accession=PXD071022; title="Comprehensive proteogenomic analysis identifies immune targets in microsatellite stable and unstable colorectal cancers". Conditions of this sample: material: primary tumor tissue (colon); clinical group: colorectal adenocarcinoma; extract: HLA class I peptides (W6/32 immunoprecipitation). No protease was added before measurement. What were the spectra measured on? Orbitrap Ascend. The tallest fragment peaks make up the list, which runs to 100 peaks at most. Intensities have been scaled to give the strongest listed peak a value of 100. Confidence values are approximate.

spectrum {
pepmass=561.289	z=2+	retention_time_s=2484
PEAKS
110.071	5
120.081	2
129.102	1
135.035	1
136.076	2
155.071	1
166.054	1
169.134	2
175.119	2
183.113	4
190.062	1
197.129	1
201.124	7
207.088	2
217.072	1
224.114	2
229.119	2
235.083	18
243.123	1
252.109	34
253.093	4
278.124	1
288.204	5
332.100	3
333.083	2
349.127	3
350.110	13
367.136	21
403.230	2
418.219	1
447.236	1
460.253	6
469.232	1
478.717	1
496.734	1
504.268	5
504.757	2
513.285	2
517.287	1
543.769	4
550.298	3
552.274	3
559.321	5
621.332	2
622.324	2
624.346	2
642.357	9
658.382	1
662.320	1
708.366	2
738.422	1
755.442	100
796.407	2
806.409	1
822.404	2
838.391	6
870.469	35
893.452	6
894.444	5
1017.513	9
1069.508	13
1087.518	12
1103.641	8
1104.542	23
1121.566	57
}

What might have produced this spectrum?
1. NHDPVVGDRL	almost certain, 99%

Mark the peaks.
H immonium	110.071
internal PV-CO	169.134
internal PV	197.129
a2	224.114
b2-NH3	235.083
b2	252.109
internal HD	253.093
y2	288.204
b3-H2O	349.127
b3-NH3	350.110
b3	367.136
y3	403.230
y4	460.253
y9(2+)	504.268
y5	559.321
internal PVVGDR	624.346
b6	662.320
y7-NH3	738.422
y7	755.442
y8	870.469
prec	1121.566

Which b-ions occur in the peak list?
b2, b3 and b6.

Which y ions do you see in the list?
y2, y3, y4, y5, y7, y8 and y9.